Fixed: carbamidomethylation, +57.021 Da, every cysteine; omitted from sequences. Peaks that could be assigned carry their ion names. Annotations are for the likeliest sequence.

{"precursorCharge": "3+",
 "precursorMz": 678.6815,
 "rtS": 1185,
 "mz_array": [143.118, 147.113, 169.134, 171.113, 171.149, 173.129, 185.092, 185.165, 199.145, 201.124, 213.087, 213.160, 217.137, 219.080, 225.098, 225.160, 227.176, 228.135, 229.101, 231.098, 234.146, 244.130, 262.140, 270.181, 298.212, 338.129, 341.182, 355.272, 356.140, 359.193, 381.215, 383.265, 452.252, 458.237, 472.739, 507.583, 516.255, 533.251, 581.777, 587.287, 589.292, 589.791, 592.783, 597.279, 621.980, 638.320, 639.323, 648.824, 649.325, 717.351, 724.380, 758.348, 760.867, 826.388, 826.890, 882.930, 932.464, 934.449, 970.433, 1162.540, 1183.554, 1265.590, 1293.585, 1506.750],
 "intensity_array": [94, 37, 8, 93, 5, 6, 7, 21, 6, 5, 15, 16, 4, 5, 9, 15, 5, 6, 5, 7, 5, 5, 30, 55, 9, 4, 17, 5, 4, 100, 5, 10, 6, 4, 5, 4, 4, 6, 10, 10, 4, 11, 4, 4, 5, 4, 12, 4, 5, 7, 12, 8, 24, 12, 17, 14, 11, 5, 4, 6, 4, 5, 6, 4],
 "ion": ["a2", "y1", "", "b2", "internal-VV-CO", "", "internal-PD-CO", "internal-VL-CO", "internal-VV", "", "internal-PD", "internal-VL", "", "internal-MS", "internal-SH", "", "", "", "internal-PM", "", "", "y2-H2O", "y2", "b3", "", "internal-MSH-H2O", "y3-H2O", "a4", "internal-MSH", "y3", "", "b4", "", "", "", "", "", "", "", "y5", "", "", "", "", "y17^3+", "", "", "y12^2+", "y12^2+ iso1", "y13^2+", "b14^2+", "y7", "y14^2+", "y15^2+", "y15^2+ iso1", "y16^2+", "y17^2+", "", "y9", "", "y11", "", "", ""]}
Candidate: AVVLMSHLGRPDGNPMPDK (99%)
Error: +2.0 ppm; Explained intensity: 79%; Backbone bonds with an ion: 13 of 18; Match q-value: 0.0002; Measured neutral mass: 2033.023 Da; Residues whose order the peaks leave open: A1-V2, G9-R10, P11-D12, G13-N14, P15-M16

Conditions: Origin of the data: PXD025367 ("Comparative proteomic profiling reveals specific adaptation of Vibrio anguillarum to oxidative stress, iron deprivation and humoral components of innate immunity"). Conditions of this sample: organism: Vibrio anguillarum. Protein cleavage by trypsin. Acquisition details: instrument Q Exactive, fragmentation HCD.